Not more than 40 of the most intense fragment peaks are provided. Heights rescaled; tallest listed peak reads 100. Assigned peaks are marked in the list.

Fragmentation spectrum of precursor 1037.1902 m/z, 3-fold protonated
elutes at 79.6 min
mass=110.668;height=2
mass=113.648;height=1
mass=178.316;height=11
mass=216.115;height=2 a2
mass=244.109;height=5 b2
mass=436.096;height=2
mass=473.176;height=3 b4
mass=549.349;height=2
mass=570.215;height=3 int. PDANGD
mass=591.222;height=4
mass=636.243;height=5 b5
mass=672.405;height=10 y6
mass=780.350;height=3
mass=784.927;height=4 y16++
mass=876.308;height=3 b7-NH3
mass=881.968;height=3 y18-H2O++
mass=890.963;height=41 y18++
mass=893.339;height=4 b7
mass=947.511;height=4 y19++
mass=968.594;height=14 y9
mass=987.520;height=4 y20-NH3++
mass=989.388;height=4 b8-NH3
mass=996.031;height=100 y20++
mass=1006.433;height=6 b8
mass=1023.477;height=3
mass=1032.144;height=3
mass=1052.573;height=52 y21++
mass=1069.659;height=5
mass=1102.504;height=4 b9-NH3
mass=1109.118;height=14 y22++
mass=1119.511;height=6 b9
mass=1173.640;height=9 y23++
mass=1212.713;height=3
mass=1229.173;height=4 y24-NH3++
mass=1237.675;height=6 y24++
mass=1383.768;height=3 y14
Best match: GWNDYQEILPLPDANGDAATPAKPTISVR
Probability: 0.90
Modifications: none | Theoretical neutral mass: 3108.5516 Da | Explained intensity: 89% | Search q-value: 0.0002 | Observed mass: 3108.549 Da | Order not fixed by the main ion series: G1-W2, N3-D4, P12-D13, A14-N15, G16-T20, P21-K23, P24-R29

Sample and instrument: Species in the dataset: Yarrowia lipolytica and Rhodotorula toruloides. Sample conditions: strain: IFO0880; material: cells; method: label-free data-dependent acquisition, Orbitrap Fusion Lumos. The proteins underwent trypsin digestion. Which fragmentation method? HCD.